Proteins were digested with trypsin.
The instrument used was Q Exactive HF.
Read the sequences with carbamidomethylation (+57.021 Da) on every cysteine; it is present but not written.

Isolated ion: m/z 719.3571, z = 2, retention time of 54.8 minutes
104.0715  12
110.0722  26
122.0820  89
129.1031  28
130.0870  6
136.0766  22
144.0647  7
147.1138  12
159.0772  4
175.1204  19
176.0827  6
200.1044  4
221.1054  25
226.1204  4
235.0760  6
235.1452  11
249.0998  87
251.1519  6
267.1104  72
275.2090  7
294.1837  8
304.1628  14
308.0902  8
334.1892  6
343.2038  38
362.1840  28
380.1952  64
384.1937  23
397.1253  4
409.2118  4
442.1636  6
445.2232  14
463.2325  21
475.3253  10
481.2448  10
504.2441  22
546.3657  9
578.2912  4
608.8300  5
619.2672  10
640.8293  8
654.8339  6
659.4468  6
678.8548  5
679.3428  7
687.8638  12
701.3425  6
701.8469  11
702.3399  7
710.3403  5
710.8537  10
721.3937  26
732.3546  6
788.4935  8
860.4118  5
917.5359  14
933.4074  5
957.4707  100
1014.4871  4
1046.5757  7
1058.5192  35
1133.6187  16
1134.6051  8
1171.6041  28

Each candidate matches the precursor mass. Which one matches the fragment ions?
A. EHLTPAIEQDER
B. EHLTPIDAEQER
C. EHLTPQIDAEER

C

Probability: 99%
Interpreted peaks: 110.0722 = imm(H), 175.1204 = y1, 226.1204 = int. PQ, 249.0998 = b2-H2O, 251.1519 = int. HL, 267.1104 = b2, 304.1628 = y2, 362.1840 = b3-H2O, 380.1952 = b3, 463.2325 = b4-H2O, 481.2448 = b4, 504.2441 = y4, 578.2912 = b5, 619.2672 = y5, 654.8339 = y11++, 732.3546 = y6, 860.4118 = y7, 957.4707 = y8, 1058.5192 = y9, 1171.6041 = y10